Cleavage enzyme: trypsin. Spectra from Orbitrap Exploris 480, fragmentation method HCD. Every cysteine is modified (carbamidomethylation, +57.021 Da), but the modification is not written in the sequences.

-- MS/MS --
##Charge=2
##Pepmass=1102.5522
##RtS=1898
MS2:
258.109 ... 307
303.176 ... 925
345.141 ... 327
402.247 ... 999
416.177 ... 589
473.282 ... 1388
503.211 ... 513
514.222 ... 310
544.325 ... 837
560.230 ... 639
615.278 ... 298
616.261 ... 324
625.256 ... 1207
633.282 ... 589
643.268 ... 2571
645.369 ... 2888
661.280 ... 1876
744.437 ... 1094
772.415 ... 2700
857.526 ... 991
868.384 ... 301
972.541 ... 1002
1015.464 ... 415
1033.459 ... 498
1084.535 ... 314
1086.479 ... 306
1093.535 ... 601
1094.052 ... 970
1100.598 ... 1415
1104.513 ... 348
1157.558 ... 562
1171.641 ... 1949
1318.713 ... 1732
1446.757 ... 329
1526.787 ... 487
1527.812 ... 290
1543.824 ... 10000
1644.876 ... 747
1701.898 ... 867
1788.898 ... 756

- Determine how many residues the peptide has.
  Residue count: 22.

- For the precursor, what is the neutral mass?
  2203.090 Da. Working: subtract the proton mass 1.00728 from the m/z, then multiply by 2.

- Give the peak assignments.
  int(GAE) = 258.11; y2 = 303.18; int(SGAE) = 345.14; y3 = 402.25; b5 = 416.18; y4 = 473.28; b6 = 503.21; y5 = 544.33; b7 = 560.23; a8 = 633.28; b8-18 = 643.27; y6 = 645.37; b8 = 661.28; y7 = 744.44; y14^2 = 772.42; y8 = 857.53; b10-18 = 868.38; y9 = 972.54; b11-18 = 1015.46; b11 = 1033.46; b12-18 = 1086.48; p-18^2 = 1093.54; p-17^2 = 1094.05; y10 = 1100.60; b12 = 1104.51; y11 = 1171.64; y12 = 1318.71; y13 = 1446.76; y14-17 = 1526.79; y14 = 1543.82; y15 = 1644.88; y16 = 1701.90; y17 = 1788.90

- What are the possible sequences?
  ASGAESGTPQFAQDLVTAAVQR
Estimated probability: 98%

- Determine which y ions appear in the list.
  y2, y3, y4, y5, y6, y7, y8, y9, y10, y11, y12, y13, y14, y15, y16 and y17.

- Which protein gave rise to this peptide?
  Lipoprotein (MXAN_1477, Q1DC89), residues 122 to 143.